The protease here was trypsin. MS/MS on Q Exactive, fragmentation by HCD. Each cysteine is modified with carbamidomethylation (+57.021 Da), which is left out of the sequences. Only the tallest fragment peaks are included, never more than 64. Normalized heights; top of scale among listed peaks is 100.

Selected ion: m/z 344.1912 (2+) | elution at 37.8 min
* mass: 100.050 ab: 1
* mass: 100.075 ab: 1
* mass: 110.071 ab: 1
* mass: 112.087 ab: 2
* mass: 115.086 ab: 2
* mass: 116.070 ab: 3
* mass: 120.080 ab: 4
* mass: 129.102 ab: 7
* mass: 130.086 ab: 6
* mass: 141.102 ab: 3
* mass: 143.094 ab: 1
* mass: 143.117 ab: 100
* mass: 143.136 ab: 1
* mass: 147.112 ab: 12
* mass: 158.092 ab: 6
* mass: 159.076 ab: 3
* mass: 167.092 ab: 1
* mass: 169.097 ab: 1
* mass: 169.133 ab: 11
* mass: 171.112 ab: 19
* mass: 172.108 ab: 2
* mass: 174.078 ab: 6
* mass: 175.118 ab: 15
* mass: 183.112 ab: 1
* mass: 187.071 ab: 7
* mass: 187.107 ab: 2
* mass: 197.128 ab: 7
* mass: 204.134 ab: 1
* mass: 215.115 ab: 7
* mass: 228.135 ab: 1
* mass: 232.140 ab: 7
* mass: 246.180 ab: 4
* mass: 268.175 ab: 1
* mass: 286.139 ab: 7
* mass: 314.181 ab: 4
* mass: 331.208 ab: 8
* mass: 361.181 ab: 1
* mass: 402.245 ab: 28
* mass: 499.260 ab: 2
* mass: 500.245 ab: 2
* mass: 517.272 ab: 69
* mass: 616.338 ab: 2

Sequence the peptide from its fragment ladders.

With m/z 344.1912 and charge 2+, the precursor has a neutral mass of 686.368 Da.

Beginning at water plus a proton (19.018), read the y ions from the C-terminus:
y1 175.118: +156.100 = R
y2 232.140: +57.022 = G
y3 331.208: +99.068 = V
y4 402.245: +71.037 = A
y5 517.272: +115.027 = D
y6 616.338: +99.066 = V
What remains between the final y ion and the whole peptide (MH+)? 71.04 = A

Series: b; read from: N-terminus; start: a proton (1.007):
b2 171.112: +170.105 = maybe A + V, or G + L/I; order not shown
b3 286.139: +115.027 = D

The matching peptide is AVDAVGR; 686.371 Da is its calculated mass.

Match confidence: very strong
Identified fragments: 112.087 imm(R-NH3) | 143.117 a(2)+ | 158.092 y(1)-NH3+ | 159.076 internal DA-CO | 171.112 b(2)+ | 175.118 y(1)+ | 187.071 internal DA | 215.115 y(2)-NH3+ | 228.135 internal AVG | 232.140 y(2)+ | 286.139 b(3)+ | 314.181 y(3)-NH3+ | 331.208 y(3)+ | 402.245 y(4)+ | 499.260 y(5)-H2O+ | 500.245 y(5)-NH3+ | 517.272 y(5)+ | 616.338 y(6)+